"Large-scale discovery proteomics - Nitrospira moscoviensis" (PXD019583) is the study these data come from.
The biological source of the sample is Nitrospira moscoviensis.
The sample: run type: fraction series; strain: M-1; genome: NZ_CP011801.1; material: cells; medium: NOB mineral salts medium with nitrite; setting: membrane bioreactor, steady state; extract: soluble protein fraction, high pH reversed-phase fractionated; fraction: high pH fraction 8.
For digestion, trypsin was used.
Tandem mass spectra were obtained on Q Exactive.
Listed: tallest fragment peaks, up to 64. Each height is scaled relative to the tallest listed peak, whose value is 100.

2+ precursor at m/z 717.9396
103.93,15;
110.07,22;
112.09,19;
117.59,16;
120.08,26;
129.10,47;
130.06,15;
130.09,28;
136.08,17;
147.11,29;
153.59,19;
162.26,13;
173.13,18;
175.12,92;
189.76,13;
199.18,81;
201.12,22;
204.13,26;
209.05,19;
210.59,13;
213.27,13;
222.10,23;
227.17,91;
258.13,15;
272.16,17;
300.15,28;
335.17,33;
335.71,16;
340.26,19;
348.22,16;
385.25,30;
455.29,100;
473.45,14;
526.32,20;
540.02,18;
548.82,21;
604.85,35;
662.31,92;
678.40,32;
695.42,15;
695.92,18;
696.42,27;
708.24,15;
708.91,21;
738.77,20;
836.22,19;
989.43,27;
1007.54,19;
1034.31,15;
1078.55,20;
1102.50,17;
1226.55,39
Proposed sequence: LLIADLTPGRPLR (secure)
Modifications: none
Elemental formula: C65H115N19O17
Calculated mass: 1433.8718 Da
Precursor error: -5.0 ppm
Cleavages seen: 6 of 12
Organism: Nitrospira moscoviensis
Observed mass: 1433.865 Da
Residues the ladder does not order: A4-D5, L6-T7, P8-R10, P11-L12
Interpreted peaks:
103.93,15 = ?;
110.07,22 = ?;
112.09,19 = imm R-17;
117.59,16 = ?;
120.08,26 = ?;
129.10,47 = ?;
130.06,15 = ?;
130.09,28 = ?;
136.08,17 = ?;
147.11,29 = ?;
153.59,19 = ?;
162.26,13 = ?;
173.13,18 = ?;
175.12,92 = y(1);
189.76,13 = ?;
199.18,81 = a(2);
201.12,22 = ?;
204.13,26 = ?;
209.05,19 = ?;
210.59,13 = ?;
213.27,13 = ?;
222.10,23 = ?;
227.17,91 = b(2);
258.13,15 = ?;
272.16,17 = ?;
300.15,28 = int. IAD;
335.17,33 = ?;
335.71,16 = ?;
340.26,19 = b(3);
348.22,16 = y(6)^2+;
385.25,30 = y(3);
455.29,100 = y(8)^2+;
473.45,14 = ?;
526.32,20 = b(5);
540.02,18 = ?;
548.82,21 = ?;
604.85,35 = y(11)^2+;
662.31,92 = ?;
678.40,32 = y(6)-17;
695.42,15 = y(6);
695.92,18 = ?;
696.42,27 = ?;
708.24,15 = ?;
708.91,21 = ?;
738.77,20 = ?;
836.22,19 = ?;
989.43,27 = ?;
1007.54,19 = y(9)-17;
1034.31,15 = ?;
1078.55,20 = ?;
1102.50,17 = ?;
1226.55,39 = ?